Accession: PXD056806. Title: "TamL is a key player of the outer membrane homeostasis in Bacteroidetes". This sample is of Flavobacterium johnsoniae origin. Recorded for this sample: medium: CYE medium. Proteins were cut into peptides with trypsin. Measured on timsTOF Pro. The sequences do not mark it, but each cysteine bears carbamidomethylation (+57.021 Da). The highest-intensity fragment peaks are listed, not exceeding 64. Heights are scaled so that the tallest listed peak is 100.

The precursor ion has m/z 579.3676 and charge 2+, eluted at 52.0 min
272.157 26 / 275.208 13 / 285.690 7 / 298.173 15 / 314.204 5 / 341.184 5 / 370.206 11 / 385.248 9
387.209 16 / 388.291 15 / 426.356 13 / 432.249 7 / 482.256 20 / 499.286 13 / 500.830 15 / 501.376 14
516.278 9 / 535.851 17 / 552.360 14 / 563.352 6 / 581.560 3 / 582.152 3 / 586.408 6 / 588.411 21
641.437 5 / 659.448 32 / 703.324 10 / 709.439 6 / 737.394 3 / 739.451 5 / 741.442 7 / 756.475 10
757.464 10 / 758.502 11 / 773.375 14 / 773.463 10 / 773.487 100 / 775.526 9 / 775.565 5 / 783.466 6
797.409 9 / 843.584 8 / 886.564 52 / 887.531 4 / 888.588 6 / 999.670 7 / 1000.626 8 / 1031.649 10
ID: SALLNASILKK - very strong, 99%
Modified residues: none; Molecular formula: C52H96N14O15; Theoretical neutral mass: 1156.7180 Da; Explained intensity: 56%; Backbone bonds with an ion: 9 of 10; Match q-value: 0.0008; Precursor neutral mass: 1156.721 Da; Peptide ends: one end was not made by the enzyme
Labelled peaks: 272.157 b3, 275.208 y2, 385.248 b4, 388.291 y3, 482.256 b5-NH3, 499.286 b5, 501.376 y4, 535.851 y10 2+, 588.411 y5, 641.437 y6-H2O, 659.448 y6, 756.475 y7-NH3, 773.487 y7, 886.564 y8, 999.670 y9